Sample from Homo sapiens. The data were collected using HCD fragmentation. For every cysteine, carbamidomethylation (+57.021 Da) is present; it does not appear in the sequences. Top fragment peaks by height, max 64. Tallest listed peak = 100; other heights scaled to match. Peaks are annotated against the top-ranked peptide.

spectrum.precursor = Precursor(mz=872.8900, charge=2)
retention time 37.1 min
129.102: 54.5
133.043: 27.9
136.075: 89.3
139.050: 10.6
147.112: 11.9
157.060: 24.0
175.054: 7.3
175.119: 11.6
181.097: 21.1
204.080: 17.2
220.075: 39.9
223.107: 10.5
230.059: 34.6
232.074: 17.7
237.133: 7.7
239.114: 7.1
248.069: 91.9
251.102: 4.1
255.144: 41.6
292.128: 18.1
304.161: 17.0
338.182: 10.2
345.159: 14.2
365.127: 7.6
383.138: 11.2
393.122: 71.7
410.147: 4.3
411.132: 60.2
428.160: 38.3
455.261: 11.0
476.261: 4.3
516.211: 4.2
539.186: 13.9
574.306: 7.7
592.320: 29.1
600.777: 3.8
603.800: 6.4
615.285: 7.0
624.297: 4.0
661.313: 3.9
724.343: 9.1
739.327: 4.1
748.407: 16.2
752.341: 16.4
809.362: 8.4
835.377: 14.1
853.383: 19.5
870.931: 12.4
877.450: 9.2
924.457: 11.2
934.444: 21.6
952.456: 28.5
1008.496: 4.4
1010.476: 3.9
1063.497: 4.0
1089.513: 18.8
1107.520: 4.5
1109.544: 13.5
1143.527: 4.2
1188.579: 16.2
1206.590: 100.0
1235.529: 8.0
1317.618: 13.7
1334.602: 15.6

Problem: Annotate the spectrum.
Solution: 255.14 is y2; 455.26 is y4; 592.32 is y5; 748.41 is y7; 877.45 is y8; 1008.50 is y9; 1109.54 is y10; 1206.59 is y11; 603.80 is y11++; 248.07 is b2; 411.13 is b3; 539.19 is b4; 237.13 is y2-H2O; 574.31 is y5-H2O; 1188.58 is y11-H2O; 1317.62 is y12-NH3; 230.06 is b2-H2O; 393.12 is b3-H2O; 133.04 is a1; 220.08 is a2; 383.14 is a3; 223.11 is internal SY-CO; 239.11 is internal HT; 251.10 is internal SY; 292.13 is internal YQ; 338.18 is internal VHT; 516.21 is internal PTMEG; 136.08 is imm Y

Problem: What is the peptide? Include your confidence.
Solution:
- CSYQPTMEGVHTVHV (prob. 99%)

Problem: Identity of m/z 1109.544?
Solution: What appears at m/z 1109.544 is y10, namely the last 10 residues (TMEGVHTVHV), charge 1+.

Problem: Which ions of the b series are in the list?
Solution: b2, b3 and b4.